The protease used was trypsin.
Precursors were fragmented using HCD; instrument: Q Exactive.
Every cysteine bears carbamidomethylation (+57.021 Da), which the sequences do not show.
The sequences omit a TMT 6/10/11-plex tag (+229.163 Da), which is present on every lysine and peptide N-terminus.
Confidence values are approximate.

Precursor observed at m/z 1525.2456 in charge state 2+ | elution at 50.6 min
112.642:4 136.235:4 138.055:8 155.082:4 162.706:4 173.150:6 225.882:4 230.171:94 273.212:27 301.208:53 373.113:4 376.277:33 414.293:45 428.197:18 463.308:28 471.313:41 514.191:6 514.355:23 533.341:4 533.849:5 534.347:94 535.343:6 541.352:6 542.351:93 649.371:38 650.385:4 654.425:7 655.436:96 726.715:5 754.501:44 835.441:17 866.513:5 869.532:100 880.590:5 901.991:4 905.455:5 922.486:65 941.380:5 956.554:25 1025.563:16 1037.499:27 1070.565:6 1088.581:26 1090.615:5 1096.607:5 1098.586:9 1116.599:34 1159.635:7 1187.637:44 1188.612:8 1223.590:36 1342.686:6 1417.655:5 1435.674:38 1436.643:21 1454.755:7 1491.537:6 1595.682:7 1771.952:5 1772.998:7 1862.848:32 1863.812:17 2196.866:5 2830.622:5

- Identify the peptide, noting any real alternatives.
  * ALGALVDSCAPGLCPDWDSWDASK (secure, 99%)

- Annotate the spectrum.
  internal PG at 155.082, intact tag at 230.171, a(1) at 273.212, b(1) at 301.208, y(1) at 376.277, b(2) at 414.293, internal PGLC at 428.197, y(2) at 463.308, b(3) at 471.313, internal PDWD at 514.191, a(4) at 514.355, y(3) at 534.347, b(4) at 542.351, y(4) at 649.371, b(5) at 655.436, b(6) at 754.501, y(5) at 835.441, b(7) at 869.532, y(6)-NH3 at 905.455, y(6) at 922.486, b(8) at 956.554, y(7) at 1037.499, b(9)-H2O at 1098.586, b(9) at 1116.599, a(10) at 1159.635, b(10) at 1187.637, y(8) at 1223.590, y(10)-H2O at 1417.655, y(10) at 1435.674, y(11) at 1595.682, y(14) at 1862.848